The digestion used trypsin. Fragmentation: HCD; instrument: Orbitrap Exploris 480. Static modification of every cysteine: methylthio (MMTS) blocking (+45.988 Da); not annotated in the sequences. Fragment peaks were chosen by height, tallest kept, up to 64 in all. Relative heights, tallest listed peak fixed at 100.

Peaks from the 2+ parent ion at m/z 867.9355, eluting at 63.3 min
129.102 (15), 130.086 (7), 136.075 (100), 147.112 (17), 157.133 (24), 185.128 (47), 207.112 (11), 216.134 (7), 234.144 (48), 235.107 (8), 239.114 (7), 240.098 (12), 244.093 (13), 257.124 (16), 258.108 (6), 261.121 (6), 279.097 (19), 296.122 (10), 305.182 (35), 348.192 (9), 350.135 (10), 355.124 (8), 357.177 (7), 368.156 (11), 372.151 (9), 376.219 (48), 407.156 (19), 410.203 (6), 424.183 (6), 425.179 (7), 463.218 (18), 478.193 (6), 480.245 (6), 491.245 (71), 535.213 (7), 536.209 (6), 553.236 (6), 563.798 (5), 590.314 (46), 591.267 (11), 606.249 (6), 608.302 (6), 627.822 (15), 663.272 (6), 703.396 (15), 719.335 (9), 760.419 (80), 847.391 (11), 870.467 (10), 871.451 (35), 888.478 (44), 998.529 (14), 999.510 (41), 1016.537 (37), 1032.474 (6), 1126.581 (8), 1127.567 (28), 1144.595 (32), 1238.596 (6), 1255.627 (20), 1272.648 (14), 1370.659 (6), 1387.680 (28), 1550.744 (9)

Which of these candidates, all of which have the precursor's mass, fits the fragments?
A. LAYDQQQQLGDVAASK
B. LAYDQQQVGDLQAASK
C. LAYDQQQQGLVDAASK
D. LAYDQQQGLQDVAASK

The peptide is LAYDQQQQGLVDAASK (C). Count of matched b and y ions: 18 for A, 16 for B, 20 for C and 17 for D.

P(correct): 99%
Annotated peaks: imm(Y) = 136.075, y(8) = 760.419, y(5) = 491.245, y(2) = 234.144, y(4) = 376.219, b(2) = 185.128, y(6) = 590.314, y(9) = 888.478, y(10)-NH3 = 999.510, y(10) = 1016.537, y(9)-NH3 = 871.451, y(3) = 305.182, y(11) = 1144.595, y(13) = 1387.680, a(2) = 157.133, y(12)-NH3 = 1255.627, int. YD = 279.097, int. YDQ = 407.156, b(4) = 463.218, y(1) = 147.112, int. QQ = 257.124, y(12)-H2O++ = 627.822, y(7) = 703.396, y(1)-H2O = 129.102, y(12) = 1272.648, y(10)-H2O = 998.529, int. DQ = 244.093, int. AY-CO = 207.112, b(7) = 847.391, int. AYD = 350.135, y(9)-H2O = 870.467, b(3) = 348.192, y(14) = 1550.744, int. DQQ = 372.151, b(6) = 719.335, int. AY = 235.107, y(11)-H2O = 1126.581, y(1)-NH3 = 130.086, y(2)-H2O = 216.134, int. VDAA = 357.177, int. YDQQ = 535.213, b(9) = 1032.474, int. AYDQ = 478.193, y(13)-NH3 = 1370.659, int. DAA = 258.108, y(11)-H2O++ = 563.798